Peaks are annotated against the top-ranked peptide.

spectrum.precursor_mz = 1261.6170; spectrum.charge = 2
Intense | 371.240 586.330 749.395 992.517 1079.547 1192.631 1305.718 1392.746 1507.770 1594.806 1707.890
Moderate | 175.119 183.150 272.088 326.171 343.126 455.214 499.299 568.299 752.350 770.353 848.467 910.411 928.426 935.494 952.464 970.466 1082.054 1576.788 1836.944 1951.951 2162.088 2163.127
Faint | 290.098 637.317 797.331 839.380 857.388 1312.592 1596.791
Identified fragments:
ion	m/z
y(1) +R	175.119
y(3) +PV	371.240
y(4) +Q	499.299
y(5) +S	586.330
y(6) +Y	749.395
y(7) +V	848.467
y(8) +S	935.494
y(9) +G	992.517
y(10) +S	1079.547
y(11) +L	1192.631
y(12) +L	1305.718
y(13) +S	1392.746
y(14) +D	1507.770
y(15) +S	1594.806
y(16) +L	1707.890
y(17) +E	1836.944
y(18) +D	1951.951
y(20) +PL	2162.088
b(3) +SDS	290.098
b(9)	928.426
y(15)-H2O	1576.788
b(3)-H2O	272.088
b(4)-H2O	343.126
b(8)-H2O	797.331
b(9)-H2O	910.411
b(13)-H2O	1312.592
int(PLD)	326.171
int(PLDE)	455.214
int(PLDEL)	568.299
Rank 1: SDSAPLDELSDSLLSGSVYSQPVR
Match confidence: 0.99
Modified residues: none | Precursor mass error: +0.4 ppm | Explained intensity: 90% | Bond coverage: 19 of 23 | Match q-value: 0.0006 | Source protein: Uncharacterized protein isoform X1 (LOC100330805, A0AC58JX08) | Residues: 275-298 | Measured neutral mass: 2521.219 Da

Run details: organism=Danio rerio. Proteins were proteolysed with trypsin. The mass spectrometer was Q Exactive HF. Fragment m/z values are singly charged equivalents where a charge could be assigned, and as recorded otherwise.